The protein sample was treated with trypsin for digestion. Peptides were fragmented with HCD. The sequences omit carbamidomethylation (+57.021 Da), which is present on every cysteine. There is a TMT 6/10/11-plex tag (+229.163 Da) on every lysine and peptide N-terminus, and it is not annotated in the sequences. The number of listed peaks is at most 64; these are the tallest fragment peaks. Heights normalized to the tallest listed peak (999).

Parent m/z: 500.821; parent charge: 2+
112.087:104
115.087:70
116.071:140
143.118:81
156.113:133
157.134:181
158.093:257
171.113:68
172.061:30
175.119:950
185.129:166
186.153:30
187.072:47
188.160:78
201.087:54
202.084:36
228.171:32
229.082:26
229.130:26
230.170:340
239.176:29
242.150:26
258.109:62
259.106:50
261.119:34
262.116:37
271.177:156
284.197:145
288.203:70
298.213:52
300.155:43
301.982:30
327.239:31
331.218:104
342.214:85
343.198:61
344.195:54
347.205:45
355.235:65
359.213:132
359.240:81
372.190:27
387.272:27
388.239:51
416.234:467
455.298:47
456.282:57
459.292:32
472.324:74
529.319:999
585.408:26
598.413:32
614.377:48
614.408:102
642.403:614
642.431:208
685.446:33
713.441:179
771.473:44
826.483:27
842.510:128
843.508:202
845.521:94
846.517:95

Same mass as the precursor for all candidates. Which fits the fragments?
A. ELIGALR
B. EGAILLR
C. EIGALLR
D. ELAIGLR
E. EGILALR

E. Matches (b and y ions) = 7 for A, 7 for B, 7 for C, 5 for D and 11 for E.

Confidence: 99%
Peak identities: imm. R-NH3 at 112.09 | internal GI-CO at 143.12 | internal LA-CO at 157.13 | y1-NH3 at 158.09 | internal GI at 171.11 | y1 at 175.12 | internal LA at 185.13 | tag ion at 230.17 | y2-NH3 at 271.18 | internal GIL at 284.20 | y2 at 288.20 | internal ILA at 298.21 | a1 at 331.22 | y3-NH3 at 342.21 | internal GILA at 355.24 | b1 at 359.21 | y3 at 359.24 | a2 at 388.24 | b2 at 416.23 | y4-NH3 at 455.30 | y4 at 472.32 | b3 at 529.32 | y5 at 585.41 | a4 at 614.41 | b4 at 642.40 | y6 at 642.43 | a5 at 685.45 | b5 at 713.44